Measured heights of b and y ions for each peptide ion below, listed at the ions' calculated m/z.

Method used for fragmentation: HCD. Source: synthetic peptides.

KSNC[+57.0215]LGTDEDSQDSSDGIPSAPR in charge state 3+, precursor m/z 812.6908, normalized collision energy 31
	<175.119, 0.03> [y1]
	<216.134, 0.02> [b2]
	<264.150, 0.21> [y5²⁺]
	<272.172, 0.11> [y2]
	<330.177, 0.01> [b3]
	<343.209, 0.03> [y3]
	<430.241, 0.11> [y4]
	<490.208, 0.02> [b4]
	<527.294, 1.00> [y5]
	<603.292, 0.08> [b5]
	<640.378, 0.02> [y6]
	<660.313, 0.03> [b6]
	<697.399, 0.16> [y7]
	<725.791, 0.02> [b13²⁺]
	<761.361, 0.05> [b7]
	<769.307, 0.01> [b14²⁺]
	<780.842, 0.01> [y15²⁺]
	<812.426, 0.43> [y8]
	<876.388, 0.05> [b8]
	<898.847, 0.02> [b17²⁺]
	<899.458, 0.08> [y9]
	<986.490, 0.07> [y10]
	<1005.431, 0.04> [b9]
	<1101.517, 0.07> [y11]
	<1120.458, 0.06> [b10]
	<1207.490, 0.02> [b11]
	<1335.548, 0.02> [b12]
	<1450.575, 0.02> [b13]
	<1796.688, 0.01> [b17]

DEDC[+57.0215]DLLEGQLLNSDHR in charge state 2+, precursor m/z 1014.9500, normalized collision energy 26
	<175.119, 0.17> [y1]
	<245.077, 0.03> [b2]
	<312.178, 0.44> [y2]
	<360.104, 0.07> [b3]
	<427.205, 0.08> [y3]
	<514.237, 0.24> [y4]
	<520.134, 0.06> [b4]
	<628.280, 0.47> [y5]
	<635.161, 0.35> [b5]
	<641.331, 0.01> [y11²⁺]
	<697.873, 0.19> [y12²⁺]
	<741.364, 0.40> [y6]
	<748.245, 0.46> [b6]
	<755.386, 0.05> [y13²⁺]
	<835.402, 0.43> [y14²⁺]
	<854.448, 0.33> [y7]
	<861.329, 0.34> [b7]
	<892.915, 0.30> [y15²⁺]
	<957.437, 0.29> [y16²⁺]
	<982.506, 0.15> [y8]
	<990.372, 0.30> [b8]
	<1039.528, 1.00> [y9]
	<1047.394, 0.05> [b9]
	<1168.571, 0.76> [y10]
	<1175.452, 0.11> [b10]
	<1281.655, 0.47> [y11]
	<1288.536, 0.13> [b11]
	<1394.739, 0.14> [y12]
	<1401.620, 0.05> [b12]
	<1509.766, 0.05> [y13]
	<1515.663, 0.01> [b13]

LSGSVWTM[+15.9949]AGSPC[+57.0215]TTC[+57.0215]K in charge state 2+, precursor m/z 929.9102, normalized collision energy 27
	<147.113, 0.05> [y1]
	<201.123, 0.06> [b2]
	<258.145, 0.02> [b3]
	<307.143, 0.18> [y2]
	<345.177, 0.13> [b4]
	<444.245, 0.15> [b5]
	<509.239, 0.12> [y4]
	<564.728, 0.02> [y10²⁺]
	<615.252, 0.07> [y11²⁺]
	<630.325, 0.15> [b6]
	<669.269, 0.02> [y5]
	<708.291, 0.24> [y12²⁺]
	<731.372, 0.07> [b7]
	<757.825, 0.05> [y13²⁺]
	<766.322, 1.00> [y6]
	<829.852, 0.04> [y15²⁺]
	<853.354, 0.25> [y7]
	<873.368, 0.06> [y16²⁺]
	<878.408, 0.06> [b8]
	<910.376, 0.77> [y8]
	<949.445, 0.07> [b9]
	<981.413, 0.61> [y9]
	<1093.498, 0.10> [b11]
	<1128.448, 0.52> [y10]
	<1229.496, 0.86> [y11]
	<1415.575, 0.91> [y12]
	<1514.644, 0.06> [y13]
	<1658.697, 0.02> [y15]

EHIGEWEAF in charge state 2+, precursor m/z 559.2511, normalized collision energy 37
	<166.086, 1.00> [y1]
	<237.123, 0.24> [y2]
	<267.109, 0.44> [b2]
	<376.672, 0.01> [b6²⁺]
	<380.193, 0.29> [b3]
	<437.214, 0.10> [b4]
	<566.257, 0.28> [b5]
	<752.336, 0.26> [b6]
	<881.379, 0.19> [b7]
	<952.416, 0.04> [b8]

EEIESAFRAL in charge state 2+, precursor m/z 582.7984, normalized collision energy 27
	<132.102, 0.03> [y1]
	<203.139, 0.05> [y2]
	<259.092, 0.48> [b2]
	<289.176, 0.01> [y5²⁺]
	<332.692, 0.01> [y6²⁺]
	<359.240, 0.14> [y3]
	<372.177, 0.10> [b3]
	<397.214, 0.01> [y7²⁺]
	<453.756, 0.09> [y8²⁺]
	<481.733, 0.01> [b8²⁺]
	<501.219, 0.04> [b4]
	<506.309, 0.34> [y4]
	<517.251, 0.01> [b9²⁺]
	<518.277, 0.01> [y9²⁺]
	<577.346, 0.35> [y5]
	<588.251, 0.01> [b5]
	<659.288, 0.01> [b6]
	<664.378, 1.00> [y6]
	<793.420, 0.78> [y7]
	<806.357, 0.01> [b7]
	<906.504, 0.36> [y8]
	<962.458, 0.03> [b8]
	<1033.495, 0.01> [b9]
	<1035.547, 0.01> [y9]

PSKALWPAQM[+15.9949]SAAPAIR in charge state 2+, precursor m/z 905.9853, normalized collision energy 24
	<175.119, 0.03> [y1]
	<313.187, 0.11> [b3]
	<384.224, 0.09> [b4]
	<456.293, 0.08> [y4]
	<497.308, 0.18> [b5]
	<527.330, 0.04> [y5]
	<657.835, 0.05> [y12²⁺]
	<683.388, 0.69> [b6]
	<813.943, 0.08> [y15²⁺]
	<857.459, 0.04> [y16²⁺]
	<1031.530, 0.04> [y10]
	<1128.583, 1.00> [y11]
	<1314.662, 0.26> [y12]
	<1355.678, 0.07> [b13]
	<1427.746, 0.12> [y13]
	<1498.783, 0.07> [y14]